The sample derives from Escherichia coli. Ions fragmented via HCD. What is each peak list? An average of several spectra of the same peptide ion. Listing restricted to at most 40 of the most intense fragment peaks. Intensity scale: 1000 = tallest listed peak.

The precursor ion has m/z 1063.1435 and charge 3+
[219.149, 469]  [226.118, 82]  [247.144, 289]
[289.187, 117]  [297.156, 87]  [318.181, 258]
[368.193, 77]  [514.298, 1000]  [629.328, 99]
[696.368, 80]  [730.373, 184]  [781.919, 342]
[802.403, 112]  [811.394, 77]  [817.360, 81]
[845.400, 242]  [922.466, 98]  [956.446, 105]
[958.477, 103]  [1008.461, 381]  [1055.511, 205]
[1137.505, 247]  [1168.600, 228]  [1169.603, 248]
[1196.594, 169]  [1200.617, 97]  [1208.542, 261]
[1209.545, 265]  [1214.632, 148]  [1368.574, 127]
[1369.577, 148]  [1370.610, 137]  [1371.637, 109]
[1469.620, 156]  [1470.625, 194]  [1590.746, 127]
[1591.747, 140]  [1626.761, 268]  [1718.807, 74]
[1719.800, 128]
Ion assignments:
mz,ion
219.149,a2
226.118,int(PQ)
247.144,b2
289.187,y3
297.156,int(PQA)
318.181,b3
368.193,int(PQAA)
514.298,y5
629.328,y6
730.373,y7
845.400,y8
956.446,b9
1008.461,y9
1055.511,b10
1137.505,y10
1168.600,b11
1169.603,b11 iso1
1208.542,y11
1209.545,y11 iso1
1368.574,y12
1369.577,y12 iso1
1469.620,y13
1470.625,y13 iso1
1590.746,b15
1591.747,b15 iso1
1718.807,b16
1719.800,b16 iso1
Match: FVALDDTGHVIN[Deamidated]SGYQTC[Carbamidomethyl]AEYDTDPQAAK (prob. 99%)
Molecular formula: C137H203N35O51S | Calculated mass: 3186.4088 Da | Cleavages seen: 16 of 28 | From protein: Osmotically-inducible putative lipoprotein OsmE (osmE, P0ADB1)